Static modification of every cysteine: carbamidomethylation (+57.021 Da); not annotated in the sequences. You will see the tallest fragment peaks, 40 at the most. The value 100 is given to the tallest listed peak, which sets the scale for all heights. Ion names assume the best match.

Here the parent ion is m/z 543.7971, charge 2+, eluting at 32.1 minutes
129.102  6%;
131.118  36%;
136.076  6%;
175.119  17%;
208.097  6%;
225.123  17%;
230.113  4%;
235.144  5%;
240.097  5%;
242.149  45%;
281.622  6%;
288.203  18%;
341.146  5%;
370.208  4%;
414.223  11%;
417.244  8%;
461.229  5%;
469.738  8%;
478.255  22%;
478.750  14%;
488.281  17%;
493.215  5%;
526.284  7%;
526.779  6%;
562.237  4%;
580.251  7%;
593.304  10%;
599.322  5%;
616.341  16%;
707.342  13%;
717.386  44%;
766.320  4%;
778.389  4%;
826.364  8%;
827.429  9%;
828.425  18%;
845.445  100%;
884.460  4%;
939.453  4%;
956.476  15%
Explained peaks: 175.119 y1; 288.203 y2; 417.244 y3; 488.281 y4; 616.341 y5; 717.386 y6; 845.445 y7; 242.149 b2; 370.208 b3; 827.429 y7-H2O; 828.425 y7-NH3; 414.223 y7-H2O(2+); 956.476 y8-NH3; 478.255 y8-H2O(2+); 225.123 b2-NH3; 230.113 internal QT
Possible peptides: {"LQQTQAELR": "99%"}
Modified residues: none
Elemental formula: C45H79N15O16
Calculated monoisotopic mass: 1085.5829 Da
Matched intensity: 66%
Precursor neutral mass: 1085.580 Da

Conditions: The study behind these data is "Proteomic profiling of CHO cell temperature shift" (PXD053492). The specimen is from Cricetulus griseus. Conditions of this sample: strain: CHO-K1 (monoclonal antibody producing); material: cells; medium: SFM-II; treatment: temperature shift to 31 °C. Enzymatic digestion was performed using trypsin. The fragmentation method was HCD, and the measurements were made on Orbitrap Eclipse.